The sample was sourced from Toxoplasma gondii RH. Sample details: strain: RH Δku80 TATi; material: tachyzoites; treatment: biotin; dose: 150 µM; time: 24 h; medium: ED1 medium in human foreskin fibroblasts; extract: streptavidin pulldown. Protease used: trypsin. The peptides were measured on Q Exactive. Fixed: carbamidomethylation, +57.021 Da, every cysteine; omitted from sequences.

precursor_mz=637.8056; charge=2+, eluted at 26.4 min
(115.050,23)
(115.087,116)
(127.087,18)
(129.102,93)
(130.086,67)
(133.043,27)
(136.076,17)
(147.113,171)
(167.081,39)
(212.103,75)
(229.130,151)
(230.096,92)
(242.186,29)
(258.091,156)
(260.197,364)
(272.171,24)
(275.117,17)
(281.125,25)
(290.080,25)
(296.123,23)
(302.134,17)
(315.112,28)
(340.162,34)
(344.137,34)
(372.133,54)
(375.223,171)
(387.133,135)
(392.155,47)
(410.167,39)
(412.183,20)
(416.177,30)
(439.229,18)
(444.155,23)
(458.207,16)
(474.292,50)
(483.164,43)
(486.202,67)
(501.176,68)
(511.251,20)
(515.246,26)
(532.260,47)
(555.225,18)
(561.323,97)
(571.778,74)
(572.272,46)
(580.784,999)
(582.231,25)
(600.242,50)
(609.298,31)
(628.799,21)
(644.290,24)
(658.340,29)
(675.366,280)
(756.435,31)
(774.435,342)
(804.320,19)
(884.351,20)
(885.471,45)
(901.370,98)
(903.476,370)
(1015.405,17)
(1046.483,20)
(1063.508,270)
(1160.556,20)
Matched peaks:
y1 +K 147.113
y2 +L 260.197
y3 +D 375.223
y4 +V 474.292
y5 +S 561.323
y6 +N 675.366
y7 +V 774.435
y8 +E 903.476
y9 +C 1063.508
y9^2+ 532.260
y10 +P 1160.556
y10^2+ 580.784
y11^2+ +G 609.298
b2 +GG 115.050
b3 +P 212.103
b4 +C 372.133
b5 +E 501.176
b6 +V 600.242
b10 1015.405
y1-18 129.102
y1-17 130.086
y2-18 242.186
y6-17 658.340
y8-18 885.471
y9-17 1046.483
y10-18^2+ 571.778
y10-17^2+ 572.272
b5-18 483.164
b6-18 582.231
a4 344.137
prec-18^2+ 628.799
internal-PC-28 230.096
internal-PC 258.091
internal-CE 290.080
internal-SVD 302.134
internal-GPC 315.112
internal-PCE 387.133
internal-NSVD 416.177
internal-GPCE 444.155
internal-PCEV 486.202
immonium C(cam) 133.043
Proposed peptides:
1. GGPCEVNSVDLK | 0.99
PTMs: only the fixed ones
Formula: C52H87N15O20S
Calculated monoisotopic mass: 1273.5973 Da
Cleavages seen: 11 of 11
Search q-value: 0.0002
Protein: Uncharacterized protein (BN1205_062040, V4YRN2)
Species: Toxoplasma gondii
Order not shown by the fragments: none